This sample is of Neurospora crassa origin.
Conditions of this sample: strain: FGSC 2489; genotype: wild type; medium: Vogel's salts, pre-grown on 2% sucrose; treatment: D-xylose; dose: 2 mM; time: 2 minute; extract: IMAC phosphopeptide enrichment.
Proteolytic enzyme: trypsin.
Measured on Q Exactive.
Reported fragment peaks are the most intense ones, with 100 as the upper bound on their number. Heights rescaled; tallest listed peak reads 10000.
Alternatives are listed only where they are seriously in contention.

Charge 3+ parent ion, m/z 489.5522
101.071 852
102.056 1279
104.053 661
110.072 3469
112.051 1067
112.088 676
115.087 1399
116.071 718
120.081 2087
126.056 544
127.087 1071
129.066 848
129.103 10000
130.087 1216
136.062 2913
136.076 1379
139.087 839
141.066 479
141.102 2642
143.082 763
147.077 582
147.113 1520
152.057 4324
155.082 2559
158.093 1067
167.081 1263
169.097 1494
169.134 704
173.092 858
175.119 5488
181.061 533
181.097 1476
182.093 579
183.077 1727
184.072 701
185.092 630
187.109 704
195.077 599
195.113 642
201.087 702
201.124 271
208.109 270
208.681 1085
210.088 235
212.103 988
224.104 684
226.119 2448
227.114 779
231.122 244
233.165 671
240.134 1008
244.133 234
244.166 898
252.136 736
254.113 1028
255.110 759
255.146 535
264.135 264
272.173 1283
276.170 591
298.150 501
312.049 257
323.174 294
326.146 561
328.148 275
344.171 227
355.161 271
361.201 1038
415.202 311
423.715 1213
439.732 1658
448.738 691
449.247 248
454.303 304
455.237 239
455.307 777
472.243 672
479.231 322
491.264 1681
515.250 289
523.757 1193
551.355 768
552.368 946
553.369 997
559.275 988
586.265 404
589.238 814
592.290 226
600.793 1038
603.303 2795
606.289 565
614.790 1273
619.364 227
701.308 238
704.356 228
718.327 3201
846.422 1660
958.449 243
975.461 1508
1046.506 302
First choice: APT[Phospho]AAEKDNQWR (99%)
PTMs: phosphorylation on T3 | Molecular formula: C59H92N19O23P | Precursor mass error: -0.2 ppm | Cleavages seen: 9 of 11 | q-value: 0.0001 | Precursor neutral mass: 1465.635 Da | Order taken from the database: A1-P2, N9-Q10
Ion assignments:
175.12: y1
718.33: y5
603.30: y4
141.10: a2
846.42: y6
975.46: y7
169.10: b2
102.06: E immonium
423.72: y6^2+
523.76: y8^2+
158.09: y1-17
361.20: y2
600.79: y10-98^2+
559.28: y9^2+
101.07: Q immonium
252.14: b3-98
112.09: R-17 immonium
586.27: y4-17
479.23: y7-18^2+
415.20: y6-17^2+
1046.51: y8
323.17: b4-98
515.25: y8-17^2+
958.45: y7-17
701.31: y5-17
344.17: y2-17